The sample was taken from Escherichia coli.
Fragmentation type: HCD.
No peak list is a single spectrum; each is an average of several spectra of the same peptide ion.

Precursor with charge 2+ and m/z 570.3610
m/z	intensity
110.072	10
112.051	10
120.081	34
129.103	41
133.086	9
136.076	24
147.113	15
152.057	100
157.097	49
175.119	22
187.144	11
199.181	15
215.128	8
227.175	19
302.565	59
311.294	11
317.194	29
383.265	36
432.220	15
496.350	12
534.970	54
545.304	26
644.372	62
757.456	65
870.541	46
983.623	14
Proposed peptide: (carb)-LILLVLDAAR, probability 99%
Monoisotopic mass: 1138.7074 Da | Share of listed intensity explained: 57% | Bond coverage: 8 of 9 | From protein: Regulator of sigma D (rsd, P0AFX4) | Residues: 144-153 | Organism: Escherichia coli | Residues whose order the peaks leave open: none
Peak identities: 129.103 [a1], 157.097 [b1], 175.119 [y1], 199.181 [int IL-28], 227.175 [int IL], 317.194 [y3], 383.265 [b3], 432.220 [y4], 496.350 [b4], 545.304 [y5], 644.372 [y6], 757.456 [y7], 870.541 [y8], 983.623 [y9]